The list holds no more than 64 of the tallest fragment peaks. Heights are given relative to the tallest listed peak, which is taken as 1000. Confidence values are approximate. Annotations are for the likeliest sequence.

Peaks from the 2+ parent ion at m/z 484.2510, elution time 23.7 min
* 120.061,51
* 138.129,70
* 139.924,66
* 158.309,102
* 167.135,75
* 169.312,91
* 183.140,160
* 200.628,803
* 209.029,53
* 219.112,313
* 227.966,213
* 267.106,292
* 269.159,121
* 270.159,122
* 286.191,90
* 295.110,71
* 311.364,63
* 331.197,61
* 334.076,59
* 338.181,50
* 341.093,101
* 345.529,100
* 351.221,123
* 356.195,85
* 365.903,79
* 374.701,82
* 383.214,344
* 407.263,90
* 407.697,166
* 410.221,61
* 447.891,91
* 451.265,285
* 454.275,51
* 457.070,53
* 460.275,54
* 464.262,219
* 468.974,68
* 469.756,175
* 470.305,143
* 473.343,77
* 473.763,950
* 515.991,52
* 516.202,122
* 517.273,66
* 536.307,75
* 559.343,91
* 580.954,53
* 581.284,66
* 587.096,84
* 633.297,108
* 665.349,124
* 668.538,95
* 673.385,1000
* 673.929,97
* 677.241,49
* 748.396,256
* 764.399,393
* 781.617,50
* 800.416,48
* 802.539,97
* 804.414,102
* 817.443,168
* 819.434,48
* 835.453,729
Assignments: 460.275 -> y(4), 559.343 -> y(5) +V, 673.385 -> y(6) +N, 295.110 -> b(2) +YM
Best candidate: YMNVDVVK (moderate)
Precursor neutral mass: 966.487 Da

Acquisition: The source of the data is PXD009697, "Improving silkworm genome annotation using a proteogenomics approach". The sample derives from Bombyx mori. Enzyme used for proteolysis: trypsin. Instrument = LTQ Orbitrap.